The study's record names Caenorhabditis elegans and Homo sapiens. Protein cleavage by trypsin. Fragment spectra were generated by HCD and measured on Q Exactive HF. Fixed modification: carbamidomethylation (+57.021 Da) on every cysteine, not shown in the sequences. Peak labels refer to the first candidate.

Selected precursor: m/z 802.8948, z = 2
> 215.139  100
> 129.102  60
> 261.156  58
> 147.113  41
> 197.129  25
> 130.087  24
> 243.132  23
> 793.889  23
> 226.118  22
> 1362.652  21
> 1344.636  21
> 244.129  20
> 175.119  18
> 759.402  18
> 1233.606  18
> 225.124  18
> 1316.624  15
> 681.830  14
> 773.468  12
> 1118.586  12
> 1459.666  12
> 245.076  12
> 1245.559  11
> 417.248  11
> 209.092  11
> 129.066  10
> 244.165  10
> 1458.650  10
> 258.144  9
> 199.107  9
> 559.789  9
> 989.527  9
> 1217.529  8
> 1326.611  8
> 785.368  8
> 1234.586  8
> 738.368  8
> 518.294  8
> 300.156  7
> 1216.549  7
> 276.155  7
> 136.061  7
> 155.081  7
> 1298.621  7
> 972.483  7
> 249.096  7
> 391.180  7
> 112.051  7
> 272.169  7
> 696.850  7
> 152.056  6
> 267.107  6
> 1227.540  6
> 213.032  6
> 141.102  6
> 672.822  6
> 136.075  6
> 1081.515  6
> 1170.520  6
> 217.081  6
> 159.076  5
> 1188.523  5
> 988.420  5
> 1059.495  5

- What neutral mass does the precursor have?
  It is 1603.775 Da, since (m/z − 1.00728) × 2 gives that value.

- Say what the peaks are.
  147.113,y_1
261.156,y_2
417.248,y_4
518.294,y_5
773.468,y_7
989.527,y_9
1118.586,y_10
559.789,y_10++
1233.606,y_11
1362.652,y_12
681.830,y_12++
738.368,y_13++
243.132,b_2
988.420,b_8
1188.523,b_10
1245.559,b_11
1344.636,b_12
672.822,b_12++
1458.650,b_13
129.102,y_1-H2O
130.087,y_1-NH3
244.129,y_2-NH3
225.124,b_2-H2O
1170.520,b_10-H2O
1227.540,b_11-H2O
1326.611,b_12-H2O
215.139,a_2
793.889,parent-H2O++
159.076,internal-TG
217.081,internal-TD
245.076,internal-ED
258.144,internal-VTG
1459.666,b_13 isotope

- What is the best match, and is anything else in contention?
  EIEDETDRVTGVNK
Est. probability: 99%
Lower-ranked matches: none close